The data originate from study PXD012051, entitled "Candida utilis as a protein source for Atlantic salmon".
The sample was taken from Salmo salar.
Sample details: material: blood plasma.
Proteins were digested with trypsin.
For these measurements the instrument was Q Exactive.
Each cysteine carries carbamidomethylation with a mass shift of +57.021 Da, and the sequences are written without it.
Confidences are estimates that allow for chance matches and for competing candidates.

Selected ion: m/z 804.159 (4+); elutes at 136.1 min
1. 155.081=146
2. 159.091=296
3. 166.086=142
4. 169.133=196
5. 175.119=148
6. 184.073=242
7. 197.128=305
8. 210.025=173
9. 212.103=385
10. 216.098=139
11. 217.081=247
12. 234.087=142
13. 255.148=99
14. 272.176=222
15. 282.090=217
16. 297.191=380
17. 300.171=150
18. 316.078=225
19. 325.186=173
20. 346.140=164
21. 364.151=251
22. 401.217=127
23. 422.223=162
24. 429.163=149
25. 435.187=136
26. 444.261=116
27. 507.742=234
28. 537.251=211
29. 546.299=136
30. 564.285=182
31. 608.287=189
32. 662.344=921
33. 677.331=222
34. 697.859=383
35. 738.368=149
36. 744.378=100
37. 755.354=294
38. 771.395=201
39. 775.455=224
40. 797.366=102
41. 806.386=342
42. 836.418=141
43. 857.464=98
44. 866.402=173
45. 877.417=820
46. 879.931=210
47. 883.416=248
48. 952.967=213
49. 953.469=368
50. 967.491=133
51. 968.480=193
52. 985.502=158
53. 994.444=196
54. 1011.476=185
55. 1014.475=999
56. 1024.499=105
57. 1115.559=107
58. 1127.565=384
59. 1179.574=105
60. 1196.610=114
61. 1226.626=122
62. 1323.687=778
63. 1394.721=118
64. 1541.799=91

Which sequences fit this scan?
* WLTLNTQQPGGIFSEFAPVIHAEMTGNVR - 0.99

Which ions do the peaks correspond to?
155.081 -> int PG; 159.091 -> W immonium; 169.133 -> int PV-CO; 175.119 -> y1; 197.128 -> int PV; 212.103 -> int PGG; 216.098 -> int NT; 217.081 -> int SE; 272.176 -> a2; 300.171 -> b2; 325.186 -> int PGGI; 346.140 -> int FSE-H2O; 364.151 -> int FSE; 401.217 -> b3; 435.187 -> int SEFA; 507.742 -> y9^2+; 546.299 -> y5; 564.285 -> y10^2+; 662.344 -> y12^2+; 677.331 -> y6; 697.859 -> y13^2+; 771.395 -> y14^2+; 806.386 -> y7; 877.417 -> y8; 952.967 -> y17^2+; 953.469 -> y17^2+ isotope; 967.491 -> b8-H2O; 968.480 -> b8-NH3; 985.502 -> b8; 1014.475 -> y9; 1127.565 -> y10; 1179.574 -> b11-NH3; 1196.610 -> b11; 1226.626 -> y11; 1323.687 -> y12; 1394.721 -> y13; 1541.799 -> y14

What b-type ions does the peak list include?
b2, b3, b8 and b11.

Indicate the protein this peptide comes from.
Complement C3 (LOC106605128, A0ABM3ETF7), residues 1108 to 1136.

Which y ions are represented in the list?
y1, y5, y6, y7, y8, y9, y10, y11, y12, y13, y14 and y17.

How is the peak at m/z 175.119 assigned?
Ion y1 is the peak at m/z 175.119: the last residue (R), charge 1+.